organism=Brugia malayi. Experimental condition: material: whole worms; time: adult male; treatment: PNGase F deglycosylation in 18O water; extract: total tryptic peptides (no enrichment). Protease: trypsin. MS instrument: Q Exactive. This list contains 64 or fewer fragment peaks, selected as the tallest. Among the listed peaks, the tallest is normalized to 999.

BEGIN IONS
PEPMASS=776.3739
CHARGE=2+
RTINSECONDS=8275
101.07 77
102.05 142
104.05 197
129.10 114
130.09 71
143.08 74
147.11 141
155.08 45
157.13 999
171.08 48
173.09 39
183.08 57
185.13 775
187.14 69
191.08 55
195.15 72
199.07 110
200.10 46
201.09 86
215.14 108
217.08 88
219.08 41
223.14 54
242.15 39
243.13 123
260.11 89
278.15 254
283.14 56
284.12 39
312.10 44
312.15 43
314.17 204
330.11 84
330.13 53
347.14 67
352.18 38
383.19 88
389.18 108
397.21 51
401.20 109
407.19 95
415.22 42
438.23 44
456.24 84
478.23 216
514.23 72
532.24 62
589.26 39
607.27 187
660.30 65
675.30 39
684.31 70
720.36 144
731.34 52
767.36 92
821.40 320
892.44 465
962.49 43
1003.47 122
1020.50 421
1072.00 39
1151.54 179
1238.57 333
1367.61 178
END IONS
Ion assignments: immonium Q (101.07) | immonium E (102.05) | immonium M (104.05) | y1-H2O (129.10) | y1-NH3 (130.09) | y1 (147.11) | int. AT-H2O (155.08) | a2 (157.13) | int. AT (173.09) | int. EA-H2O (183.08) | b2 (185.13) | int. TL-CO (187.14) | int. SM-CO (191.08) | int. ES-H2O (199.07) | int. QA (200.10) | int. EA (201.09) | int. TL (215.14) | int. ES (217.08) | int. SM (219.08) | int. LE (243.13) | int. MQ (260.11) | y2 (278.15) | b3 (314.17) | int. EAE (330.13) | int. SMQ (347.14) | b4-H2O (383.19) | y3-H2O (389.18) | b4 (401.20) | y3 (407.19) | int. ATLE (415.22) | y4 (478.23) | b5-H2O (514.23) | b5 (532.24) | y5-H2O (589.26) | y5 (607.27) | b6 (660.30) | y12-H2O(2+) (675.30) | y12(2+) (684.31) | y6 (720.36) | b7 (731.34) | prec-H2O(2+) (767.36) | y7 (821.40) | y8 (892.44) | y9-NH3 (1003.47) | y9 (1020.50) | y10 (1151.54) | y11 (1238.57) | y12 (1367.61)
Interpretation: ALESMQATLEAEMK
Chance of being right: 99%
PTMs: none
Calculated monoisotopic mass: 1550.7320 Da
Precursor error: +0.8 ppm
Cleavages seen: 12 of 13
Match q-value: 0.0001
From protein: BMA-MYO-3 (Bma-myo-3, A0A1P6BIP7)
Order not fixed by the main ion series: A1-L2